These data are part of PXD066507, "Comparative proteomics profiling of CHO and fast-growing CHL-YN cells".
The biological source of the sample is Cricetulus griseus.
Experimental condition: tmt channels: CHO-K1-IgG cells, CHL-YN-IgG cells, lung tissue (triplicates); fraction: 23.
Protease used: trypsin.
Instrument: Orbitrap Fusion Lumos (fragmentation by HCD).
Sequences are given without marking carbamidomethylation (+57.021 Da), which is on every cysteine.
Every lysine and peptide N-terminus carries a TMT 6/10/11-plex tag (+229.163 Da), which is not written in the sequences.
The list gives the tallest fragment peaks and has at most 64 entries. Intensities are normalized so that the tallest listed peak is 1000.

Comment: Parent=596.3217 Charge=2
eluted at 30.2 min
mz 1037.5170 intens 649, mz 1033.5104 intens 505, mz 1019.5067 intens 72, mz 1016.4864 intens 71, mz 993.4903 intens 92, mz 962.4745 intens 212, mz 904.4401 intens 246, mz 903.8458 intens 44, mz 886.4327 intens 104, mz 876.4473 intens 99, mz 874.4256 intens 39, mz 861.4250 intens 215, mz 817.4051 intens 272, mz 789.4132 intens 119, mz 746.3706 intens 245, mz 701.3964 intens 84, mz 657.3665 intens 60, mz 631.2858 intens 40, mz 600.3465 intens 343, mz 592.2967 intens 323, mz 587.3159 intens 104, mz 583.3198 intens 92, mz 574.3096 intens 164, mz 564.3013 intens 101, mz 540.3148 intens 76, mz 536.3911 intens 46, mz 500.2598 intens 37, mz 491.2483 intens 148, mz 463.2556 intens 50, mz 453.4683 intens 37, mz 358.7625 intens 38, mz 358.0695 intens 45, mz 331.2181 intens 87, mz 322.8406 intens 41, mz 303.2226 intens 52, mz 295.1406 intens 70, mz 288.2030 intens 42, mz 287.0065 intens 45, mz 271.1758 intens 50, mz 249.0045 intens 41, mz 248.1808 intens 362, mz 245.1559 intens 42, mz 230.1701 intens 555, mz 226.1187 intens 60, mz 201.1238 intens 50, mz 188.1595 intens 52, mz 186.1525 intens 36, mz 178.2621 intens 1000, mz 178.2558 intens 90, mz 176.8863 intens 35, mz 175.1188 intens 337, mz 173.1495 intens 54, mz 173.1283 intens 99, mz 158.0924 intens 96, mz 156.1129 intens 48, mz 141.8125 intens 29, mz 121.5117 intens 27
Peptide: TCTPGASLR (99%)
Modifications: only the fixed ones
Molecular formula: C46[13C]4H87N14[15N]O16S
Calculated monoisotopic mass: 1190.6280 Da
Matched intensity: 47%
Assignments:
- y1-NH3, 158.0924
- y1, 175.1188
- internal-PGA, 226.1187
- cleaved tag, 230.1701
- y2-NH3, 271.1758
- y2, 288.2030
- a1, 303.2226
- b1, 331.2181
- a2, 463.2556
- b2, 491.2483
- a3, 564.3013
- y6-NH3, 583.3198
- p-H2O²⁺, 587.3159
- b3, 592.2967
- y6, 600.3465
- y7, 701.3964
- b5, 746.3706
- a6, 789.4132
- b6, 817.4051
- y8, 861.4250
- a7, 876.4473
- b7-H2O, 886.4327
- b7, 904.4401